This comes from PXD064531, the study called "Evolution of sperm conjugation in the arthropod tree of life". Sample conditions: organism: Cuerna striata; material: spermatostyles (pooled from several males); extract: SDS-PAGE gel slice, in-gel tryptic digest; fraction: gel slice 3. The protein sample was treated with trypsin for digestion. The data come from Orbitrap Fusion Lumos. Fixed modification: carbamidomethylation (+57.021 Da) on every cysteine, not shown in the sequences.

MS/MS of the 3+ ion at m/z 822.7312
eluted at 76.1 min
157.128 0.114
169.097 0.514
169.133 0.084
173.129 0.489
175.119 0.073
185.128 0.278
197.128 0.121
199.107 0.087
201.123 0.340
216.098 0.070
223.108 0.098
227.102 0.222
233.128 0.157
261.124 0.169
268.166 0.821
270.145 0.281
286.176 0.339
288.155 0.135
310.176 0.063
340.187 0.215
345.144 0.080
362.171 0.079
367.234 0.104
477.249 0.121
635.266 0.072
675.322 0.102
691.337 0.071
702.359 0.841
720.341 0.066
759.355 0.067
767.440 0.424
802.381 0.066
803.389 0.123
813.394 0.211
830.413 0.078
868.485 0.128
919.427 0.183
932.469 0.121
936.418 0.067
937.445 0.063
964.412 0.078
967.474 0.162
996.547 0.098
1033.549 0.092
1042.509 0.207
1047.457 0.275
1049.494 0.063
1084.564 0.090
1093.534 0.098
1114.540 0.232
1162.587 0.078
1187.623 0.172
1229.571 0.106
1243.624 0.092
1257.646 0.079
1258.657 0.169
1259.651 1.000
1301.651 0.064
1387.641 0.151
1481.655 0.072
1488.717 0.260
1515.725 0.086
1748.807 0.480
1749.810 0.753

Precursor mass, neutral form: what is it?
Using (m/z − 1.00728) × 3, the mass is 2465.172 Da.

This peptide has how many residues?
Residue count: 22.

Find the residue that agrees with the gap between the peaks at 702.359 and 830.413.
That is a gap of 128.054, so it matches glutamine (Q) (residue mass 128.059).

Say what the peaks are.
a2: 173.13
b2: 201.12
int. PAV: 268.17
b3-H2O: 270.15
b3: 288.16
int. PYT: 362.17
y4: 477.25
int. PYTSAD: 635.27
y6: 702.36
y7-NH3: 813.39
y7: 830.41
y8: 967.47
y9: 1114.54
y10: 1229.57
y12: 1387.64
y15: 1748.81
y15+i: 1749.81

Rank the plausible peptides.
- SLSYPAVPYTSADFHQPQCGIK (confidence 0.99)

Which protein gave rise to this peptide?
Alpha-amylase (g.32492, A0A1B6F6X2, Cuerna arida), residues 136 to 157.

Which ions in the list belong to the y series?
y4, y6, y7, y8, y9, y10, y12 and y15.

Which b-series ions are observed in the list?
b2 and b3.

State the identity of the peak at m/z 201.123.
The ion at m/z 201.123 is b2, corresponding to the first 2 residues (SL), charge 1+.